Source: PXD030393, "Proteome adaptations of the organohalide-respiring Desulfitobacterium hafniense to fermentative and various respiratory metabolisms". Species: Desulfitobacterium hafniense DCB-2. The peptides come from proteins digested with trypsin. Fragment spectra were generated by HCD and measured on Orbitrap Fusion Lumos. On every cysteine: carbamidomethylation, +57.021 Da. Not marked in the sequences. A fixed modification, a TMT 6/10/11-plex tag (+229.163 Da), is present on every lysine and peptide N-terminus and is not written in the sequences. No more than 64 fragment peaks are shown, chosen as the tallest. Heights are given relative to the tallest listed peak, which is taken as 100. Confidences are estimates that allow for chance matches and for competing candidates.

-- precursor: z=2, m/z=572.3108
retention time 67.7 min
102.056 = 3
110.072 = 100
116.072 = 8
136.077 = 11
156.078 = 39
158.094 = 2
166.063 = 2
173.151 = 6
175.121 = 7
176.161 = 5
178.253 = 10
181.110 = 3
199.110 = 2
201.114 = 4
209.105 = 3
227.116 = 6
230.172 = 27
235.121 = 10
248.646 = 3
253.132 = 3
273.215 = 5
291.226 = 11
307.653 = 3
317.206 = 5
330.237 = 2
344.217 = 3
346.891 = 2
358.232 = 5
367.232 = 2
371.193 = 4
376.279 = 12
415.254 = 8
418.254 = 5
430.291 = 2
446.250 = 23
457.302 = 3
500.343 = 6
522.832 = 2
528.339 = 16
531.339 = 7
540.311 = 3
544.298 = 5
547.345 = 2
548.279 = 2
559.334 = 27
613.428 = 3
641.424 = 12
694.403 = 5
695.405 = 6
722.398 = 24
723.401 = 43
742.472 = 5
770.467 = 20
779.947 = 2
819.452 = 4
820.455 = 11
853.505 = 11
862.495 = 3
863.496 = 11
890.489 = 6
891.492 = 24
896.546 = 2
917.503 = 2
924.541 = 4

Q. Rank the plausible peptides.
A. QGLLEM[Oxidation]AH
Confidence: high, 99%

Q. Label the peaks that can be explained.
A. 102.056 [Imm-E], 110.072 [Imm-H], 156.078 [y1], 209.105 [y2-H2O], 227.116 [y2], 230.172 [intact tag], 330.237 [a1], 358.232 [b1], 415.254 [b2], 500.343 [a3], 528.339 [b3], 540.311 [parent-CH4SO++], 613.428 [a4], 641.424 [b4], 742.472 [a5], 770.467 [b5], 853.505 [b6-CH4SO], 917.503 [b6], 924.541 [b7-CH4SO]

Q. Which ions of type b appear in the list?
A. b1, b2, b3, b4, b5 and b6.